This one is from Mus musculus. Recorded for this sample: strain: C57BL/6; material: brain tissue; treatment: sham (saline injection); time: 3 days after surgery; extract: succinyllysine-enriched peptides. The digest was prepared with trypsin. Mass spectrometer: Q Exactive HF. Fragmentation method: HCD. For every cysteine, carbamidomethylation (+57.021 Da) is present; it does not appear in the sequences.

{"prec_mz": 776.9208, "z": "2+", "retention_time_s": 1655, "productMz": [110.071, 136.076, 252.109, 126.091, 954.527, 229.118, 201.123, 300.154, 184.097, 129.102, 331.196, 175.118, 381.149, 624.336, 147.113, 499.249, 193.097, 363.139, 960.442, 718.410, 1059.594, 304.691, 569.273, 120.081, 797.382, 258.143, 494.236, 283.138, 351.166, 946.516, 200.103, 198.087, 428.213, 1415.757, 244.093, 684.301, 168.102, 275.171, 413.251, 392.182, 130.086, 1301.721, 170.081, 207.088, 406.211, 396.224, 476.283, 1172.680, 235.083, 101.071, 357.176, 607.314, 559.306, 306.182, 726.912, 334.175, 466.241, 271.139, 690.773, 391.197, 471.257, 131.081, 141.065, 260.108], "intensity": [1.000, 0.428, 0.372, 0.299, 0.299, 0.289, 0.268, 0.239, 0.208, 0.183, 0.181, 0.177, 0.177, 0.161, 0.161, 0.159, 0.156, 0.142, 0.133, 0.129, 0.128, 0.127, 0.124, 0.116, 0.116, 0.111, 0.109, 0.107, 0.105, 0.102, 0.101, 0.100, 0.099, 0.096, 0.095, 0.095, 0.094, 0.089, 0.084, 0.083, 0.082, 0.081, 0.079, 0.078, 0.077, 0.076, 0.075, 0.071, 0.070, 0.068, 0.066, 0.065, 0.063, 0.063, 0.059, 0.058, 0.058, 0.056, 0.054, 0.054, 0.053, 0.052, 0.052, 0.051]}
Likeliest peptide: HNEIIK(succ)LETSIR
Estimated probability: 0.99
Not ruled out: none in contention
Calculated monoisotopic mass: 1551.8257 Da | Share of listed intensity explained: 33% | Bond coverage: 8 of 11 | Source protein: Syntaxin-1B (Stx1b, P61264) | Protein's organism: Mus musculus | Observed mass: 1551.827 Da
Marked peaks:
110.07 → Imm-H
175.12 → y1
235.08 → b2-17
252.11 → b2
357.18 → int. NEI
363.14 → b3-18
381.15 → b3
466.24 → b7-17^2
476.28 → y4
494.24 → b4
607.31 → b5
718.41 → y6
946.52 → y7
1059.59 → y8
1172.68 → y9
1301.72 → y10
1415.76 → y11